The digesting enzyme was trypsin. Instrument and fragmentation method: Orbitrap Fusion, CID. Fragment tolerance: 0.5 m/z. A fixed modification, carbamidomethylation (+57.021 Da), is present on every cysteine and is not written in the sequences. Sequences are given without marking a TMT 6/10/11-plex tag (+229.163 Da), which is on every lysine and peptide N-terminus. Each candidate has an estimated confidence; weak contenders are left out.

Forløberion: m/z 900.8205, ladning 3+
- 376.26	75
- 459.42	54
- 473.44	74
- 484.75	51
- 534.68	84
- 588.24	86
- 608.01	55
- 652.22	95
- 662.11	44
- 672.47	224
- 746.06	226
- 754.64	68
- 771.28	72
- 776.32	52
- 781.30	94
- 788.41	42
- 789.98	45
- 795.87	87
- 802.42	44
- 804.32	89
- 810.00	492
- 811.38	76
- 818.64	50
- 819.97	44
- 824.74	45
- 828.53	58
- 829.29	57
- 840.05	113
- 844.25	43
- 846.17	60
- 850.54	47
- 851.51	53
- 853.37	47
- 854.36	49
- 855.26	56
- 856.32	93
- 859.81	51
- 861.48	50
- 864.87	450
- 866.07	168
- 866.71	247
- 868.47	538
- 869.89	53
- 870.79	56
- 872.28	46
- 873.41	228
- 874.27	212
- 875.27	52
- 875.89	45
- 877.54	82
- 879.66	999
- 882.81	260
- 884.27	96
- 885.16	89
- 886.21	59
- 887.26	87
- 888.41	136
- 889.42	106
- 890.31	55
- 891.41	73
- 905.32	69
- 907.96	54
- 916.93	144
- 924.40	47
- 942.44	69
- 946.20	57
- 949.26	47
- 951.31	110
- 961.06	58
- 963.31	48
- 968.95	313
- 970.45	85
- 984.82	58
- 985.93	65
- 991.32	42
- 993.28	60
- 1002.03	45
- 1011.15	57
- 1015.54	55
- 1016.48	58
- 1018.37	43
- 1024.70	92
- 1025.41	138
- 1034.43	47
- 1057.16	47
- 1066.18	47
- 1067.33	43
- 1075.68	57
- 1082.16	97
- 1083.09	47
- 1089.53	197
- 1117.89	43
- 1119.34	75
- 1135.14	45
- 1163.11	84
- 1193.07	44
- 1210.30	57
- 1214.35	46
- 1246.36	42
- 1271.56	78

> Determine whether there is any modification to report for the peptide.
Yes, oxidation on M17.

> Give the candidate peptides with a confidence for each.
IRQNVQVFEFQLTSEEM[Oxidation]K
Confidence: secure, 99%

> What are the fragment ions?
376.26: y1
652.22: y3
672.47: b9^2
746.06: b10^2
781.30: y4
810.00: b11^2
866.71: b12^2 or y12^2
868.47: y5
916.93: b13^2
1025.41: b15^2
1089.53: b16^2
1163.11: b17^2

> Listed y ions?
y1, y3, y4 and y5.

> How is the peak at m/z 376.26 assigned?
The annotation at m/z 376.26 is y1, which stands for the last residue (K), charge 1+.